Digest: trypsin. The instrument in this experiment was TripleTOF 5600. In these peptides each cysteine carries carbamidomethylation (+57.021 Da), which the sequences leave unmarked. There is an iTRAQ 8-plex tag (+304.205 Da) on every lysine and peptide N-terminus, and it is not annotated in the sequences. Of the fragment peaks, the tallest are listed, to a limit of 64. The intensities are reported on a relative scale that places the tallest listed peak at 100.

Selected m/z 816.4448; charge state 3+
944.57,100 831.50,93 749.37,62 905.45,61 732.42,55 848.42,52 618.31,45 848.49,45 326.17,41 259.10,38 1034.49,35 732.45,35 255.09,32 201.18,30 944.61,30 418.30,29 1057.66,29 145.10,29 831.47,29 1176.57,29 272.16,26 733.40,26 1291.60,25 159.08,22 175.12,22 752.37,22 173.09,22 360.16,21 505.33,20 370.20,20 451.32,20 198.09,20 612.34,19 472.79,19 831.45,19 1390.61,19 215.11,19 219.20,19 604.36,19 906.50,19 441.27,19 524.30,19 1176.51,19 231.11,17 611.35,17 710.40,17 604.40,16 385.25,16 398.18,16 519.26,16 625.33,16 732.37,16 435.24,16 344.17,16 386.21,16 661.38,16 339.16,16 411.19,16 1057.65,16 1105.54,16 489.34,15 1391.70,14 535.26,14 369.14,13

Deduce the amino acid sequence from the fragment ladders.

Taking the precursor at m/z 816.4448 with its charge of 3+, we get a neutral mass of 2446.313 Da.

Here is the y series, read from the C-terminus and starting from water plus a proton (19.018):
y1 175.12: +156.10 = R
y(n) 519.26: +344.14 = a gap, not read here
y(n) 618.31: +99.05 = V
y(n) 848.42: +230.11 = a gap that could be E + T, or M + V
y(n) 905.45: +57.03 = G
y(n) 1034.49: +129.04 = E
y(n) 1105.54: +71.05 = A
y(n) 1176.57: +71.03 = A
y(n) 1291.60: +115.03 = D
Difference between MH+ and the last y ion: 1155.72 = a gap, not read here

Stepping through the b ions from the N-terminus, beginning from a proton (1.007):
b1 418.30: +417.29 = L/I with the terminal +304.21
b2 489.34: +71.04 = A
b3 604.36: +115.02 = D
b4 661.38: +57.02 = G
b5 732.42: +71.04 = A
b6 831.50: +99.08 = V
b7 944.57: +113.07 = L/I
b8 1057.65: +113.08 = L/I

Given the precursor mass, the b ion at 1057.65 and the y ion at 1291.60 break bonds that are 99.08 apart: V

Together the steps give LADGAVLLVDAAEG[230.11 Da]V[344.14 Da]R, with each open stretch written as its mass. Each L may be isoleucine.

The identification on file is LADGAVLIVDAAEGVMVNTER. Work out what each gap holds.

- VM: calculated 230.109, observed 230.11
- NTE: calculated 344.133, observed 344.14
Its calculated mass is 2446.304 Da, and the precursor gives 2446.313.

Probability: 99%
Assigned peaks:
- b7, 944.57
- b6, 831.50
- y6, 749.37
- y8, 905.45
- b5, 732.42
- y7, 848.42
- y5, 618.31
- y9, 1034.49
- b1, 418.30
- y11, 1176.57
- y12, 1291.60
- y1, 175.12
- y14++, 752.37
- b3, 604.36
- internal LIVD, 441.27
- y4, 519.26
- b4, 661.38
- b8, 1057.65
- y10, 1105.54
- b2, 489.34